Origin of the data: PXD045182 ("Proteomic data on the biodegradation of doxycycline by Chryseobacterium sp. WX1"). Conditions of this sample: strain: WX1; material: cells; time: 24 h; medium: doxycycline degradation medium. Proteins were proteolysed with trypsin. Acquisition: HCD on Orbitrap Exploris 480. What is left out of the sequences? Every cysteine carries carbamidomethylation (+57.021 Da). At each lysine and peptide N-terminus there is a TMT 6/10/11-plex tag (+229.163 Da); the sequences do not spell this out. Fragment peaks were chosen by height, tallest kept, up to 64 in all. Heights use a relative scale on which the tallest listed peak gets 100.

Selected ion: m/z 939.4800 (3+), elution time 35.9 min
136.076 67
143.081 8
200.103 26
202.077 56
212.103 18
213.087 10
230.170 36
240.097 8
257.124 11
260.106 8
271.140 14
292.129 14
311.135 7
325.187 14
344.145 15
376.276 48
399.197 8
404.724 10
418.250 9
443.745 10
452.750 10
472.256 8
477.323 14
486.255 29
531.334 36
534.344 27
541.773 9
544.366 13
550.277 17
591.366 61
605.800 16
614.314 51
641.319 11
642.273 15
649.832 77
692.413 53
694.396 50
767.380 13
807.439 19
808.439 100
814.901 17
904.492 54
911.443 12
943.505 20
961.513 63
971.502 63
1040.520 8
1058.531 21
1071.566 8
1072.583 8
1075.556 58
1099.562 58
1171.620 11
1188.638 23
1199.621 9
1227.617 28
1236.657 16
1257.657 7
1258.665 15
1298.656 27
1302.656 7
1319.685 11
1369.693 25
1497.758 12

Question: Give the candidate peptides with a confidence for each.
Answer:
1. TSLYNYQQAAQMLNGPDTGGTK (99%)

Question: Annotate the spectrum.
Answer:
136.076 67 imm Y
143.081 8 internal AA
200.103 26 internal QA
202.077 56 none
212.103 18 none
213.087 10 internal PD
230.170 36 cleaved tag
240.097 8 none
257.124 11 internal QQ
260.106 8 internal QM
271.140 14 internal QAA
292.129 14 internal YQ
311.135 7 none
325.187 14 none
344.145 15 none
376.276 48 y1+
399.197 8 internal QQAA
404.724 10 none
418.250 9 b2+
443.745 10 y7-H2O++
452.750 10 y7++
472.256 8 y8-H2O++
477.323 14 y2+
486.255 29 none
531.334 36 b3+
534.344 27 y3+
541.773 9 none
544.366 13 none
550.277 17 none
591.366 61 y4+
605.800 16 none
614.314 51 none
641.319 11 none
642.273 15 none
649.832 77 none
692.413 53 y5+
694.396 50 b4+
767.380 13 none
807.439 19 y6+
808.439 100 b5+
814.901 17 none
904.492 54 y7+
911.443 12 none
943.505 20 y8-H2O+
961.513 63 y8+
971.502 63 b6+
1040.520 8 none
1058.531 21 y9-NH3+
1071.566 8 a7+
1072.583 8 none
1075.556 58 y9+
1099.562 58 b7+
1171.620 11 y10-NH3+
1188.638 23 y10+
1199.621 9 a8+
1227.617 28 b8+
1236.657 16 none
1257.657 7 none
1258.665 15 none
1298.656 27 b9+
1302.656 7 y11-NH3+
1319.685 11 y11+
1369.693 25 b10+
1497.758 12 b11+

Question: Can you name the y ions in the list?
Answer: y1, y2, y3, y4, y5, y6, y7, y8, y9, y10 and y11.

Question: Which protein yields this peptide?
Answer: SusD/RagB family nutrient-binding outer membrane lipoprotein (EU348_17840, A0A411DRG6, Chryseobacterium indologenes), residues 514 to 535.

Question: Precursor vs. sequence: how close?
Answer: The error is -1.2 ppm relative to the theoretical m/z of 939.4812.

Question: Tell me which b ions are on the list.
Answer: b2, b3, b4, b5, b6, b7, b8, b9, b10 and b11.